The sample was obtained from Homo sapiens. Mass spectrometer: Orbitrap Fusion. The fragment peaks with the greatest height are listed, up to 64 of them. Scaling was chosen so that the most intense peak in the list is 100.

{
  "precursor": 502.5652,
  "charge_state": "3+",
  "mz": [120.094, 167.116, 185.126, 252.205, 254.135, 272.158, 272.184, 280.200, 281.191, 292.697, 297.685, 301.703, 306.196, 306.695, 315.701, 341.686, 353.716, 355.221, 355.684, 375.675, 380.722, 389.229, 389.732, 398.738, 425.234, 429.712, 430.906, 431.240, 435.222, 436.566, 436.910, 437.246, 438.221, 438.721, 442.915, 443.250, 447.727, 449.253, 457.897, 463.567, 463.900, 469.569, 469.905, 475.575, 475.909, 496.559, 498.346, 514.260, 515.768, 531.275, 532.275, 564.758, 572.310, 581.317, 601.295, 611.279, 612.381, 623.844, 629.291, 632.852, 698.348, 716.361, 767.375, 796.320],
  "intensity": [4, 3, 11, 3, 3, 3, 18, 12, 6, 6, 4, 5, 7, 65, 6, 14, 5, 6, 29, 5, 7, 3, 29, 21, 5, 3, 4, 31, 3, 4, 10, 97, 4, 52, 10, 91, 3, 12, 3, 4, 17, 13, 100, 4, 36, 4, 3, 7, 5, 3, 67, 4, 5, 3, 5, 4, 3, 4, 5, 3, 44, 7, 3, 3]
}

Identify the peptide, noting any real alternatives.
R[+10.0083]LPR[+10.0083]S[+79.9663]PS[+79.9663]PYSR[+10.0083]
Confidence in the match: near certain
Close rivals: n/a

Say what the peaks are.
y1-H2O (167.116), y1 (185.126), a2 (252.205), y2 (272.158), b4²⁺ (272.184), b2 (280.200), b5-H3PO4²⁺ (306.695), b6-H3PO4²⁺ (355.221), b5²⁺ (355.684), y3 (435.222), b7-H3PO4²⁺ (438.721), precursor-H3PO4³⁺ (469.905), precursor-H2O³⁺ (496.559), y4-H2O (514.260), y4 (532.275), y9-H3PO4²⁺ (564.758), y5-H3PO4 (601.295), b5-H3PO4 (612.381), y6-H3PO4 (698.348), y6 (796.320)

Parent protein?
Cyclin-dependent kinase 13 (CDK13, Q14004), residues 354 to 364.

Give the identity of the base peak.
For m/z 469.905, the assignment is precursor-H3PO4³⁺: the whole peptide after loss of phosphoric acid.